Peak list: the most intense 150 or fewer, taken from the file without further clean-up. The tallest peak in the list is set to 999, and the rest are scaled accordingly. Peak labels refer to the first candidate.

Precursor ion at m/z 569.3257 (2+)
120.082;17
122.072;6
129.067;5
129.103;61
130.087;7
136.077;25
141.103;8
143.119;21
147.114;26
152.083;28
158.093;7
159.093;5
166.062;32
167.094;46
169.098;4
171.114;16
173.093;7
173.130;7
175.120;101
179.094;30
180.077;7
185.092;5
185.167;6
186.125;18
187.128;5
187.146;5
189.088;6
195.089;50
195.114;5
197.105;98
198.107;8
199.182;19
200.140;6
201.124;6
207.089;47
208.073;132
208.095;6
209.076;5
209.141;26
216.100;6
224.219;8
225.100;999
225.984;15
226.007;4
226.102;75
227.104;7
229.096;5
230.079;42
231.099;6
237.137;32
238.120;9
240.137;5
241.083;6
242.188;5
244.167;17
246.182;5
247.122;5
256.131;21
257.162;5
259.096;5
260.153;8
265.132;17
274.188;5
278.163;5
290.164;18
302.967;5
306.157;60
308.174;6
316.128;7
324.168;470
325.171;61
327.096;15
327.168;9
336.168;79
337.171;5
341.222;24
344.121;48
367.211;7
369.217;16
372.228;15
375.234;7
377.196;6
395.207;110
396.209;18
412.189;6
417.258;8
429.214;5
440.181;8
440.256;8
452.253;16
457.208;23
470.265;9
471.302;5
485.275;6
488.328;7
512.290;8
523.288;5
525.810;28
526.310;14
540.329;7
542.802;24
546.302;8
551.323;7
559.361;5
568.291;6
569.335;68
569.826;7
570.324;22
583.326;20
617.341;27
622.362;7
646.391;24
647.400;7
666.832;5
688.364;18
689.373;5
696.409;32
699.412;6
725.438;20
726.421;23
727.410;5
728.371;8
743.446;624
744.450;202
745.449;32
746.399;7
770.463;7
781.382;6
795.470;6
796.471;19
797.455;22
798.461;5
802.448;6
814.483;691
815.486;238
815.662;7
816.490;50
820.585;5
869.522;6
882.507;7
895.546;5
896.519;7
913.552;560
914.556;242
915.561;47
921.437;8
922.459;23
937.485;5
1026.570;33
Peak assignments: 175.120 [y_1], 274.188 [y_2], 375.234 [y_3], 559.361 [y_5], 646.391 [y_6], 743.446 [y_7], 372.228 [y_7++], 814.483 [y_8], 913.552 [y_9], 525.810 [y_10++], 225.100 [b_2], 324.168 [b_3], 395.207 [b_4], 158.093 [y_1-NH3], 257.162 [y_2-NH3], 725.438 [y_7-H2O], 726.421 [y_7-NH3], 796.471 [y_8-H2O], 797.455 [y_8-NH3], 895.546 [y_9-H2O], 896.519 [y_9-NH3], 207.089 [b_2-H2O], 306.157 [b_3-H2O], 377.196 [b_4-H2O], 197.105 [a_2], 367.211 [a_4], 141.103 [internal-AP-CO], 143.119 [internal-VA-CO], 169.098 [internal-AP], 171.114 [internal-VA], 173.130 [internal-TV-CO], 185.092 [internal-PS], 201.124 [internal-TV], 209.141 [internal-HV-CO], 237.137 [internal-HV], 238.120 [internal-APS-H2O], 256.131 [internal-APS], 308.174 [internal-HVA], 327.168 [internal-APSA], 369.217 [internal-PSAL], 470.265 [internal-PSALT], 569.335 [internal-PSALTV], 198.107 [a_2 isotope], 208.095 [b_2-H2O isotope], 226.102 [b_2 isotope], 227.104 [b_2 2nd isotope], 325.171 [b_3 isotope], 396.209 [b_4 isotope], 526.310 [y_10++ isotope], 647.400 [y_6 isotope], 744.450 [y_7 isotope], 745.449 [y_7 2nd isotope], 798.461 [y_8-NH3 isotope], 815.486 [y_8 isotope], 816.490 [y_8 2nd isotope], 914.556 [y_9 isotope], 915.561 [y_9 2nd isotope]
Possible identities:
* SHVAPSALTVR, probability 0.99
Molecular formula: C49H84N16O15; Calculated mass: 1136.6302 Da; Share of listed intensity explained: 79%; Cleavages seen: 9 of 10; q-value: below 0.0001; Order not fixed by the main ion series: A7-L8

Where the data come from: This one is from Arabidopsis thaliana. Experimental condition: strain: Col-0; genotype: wild type; material: seedlings (cotyledons); treatment: lincomycin; time: 6 days after sowing; extract: soluble protein fraction. Digestion: trypsin. Recorded on Q Exactive.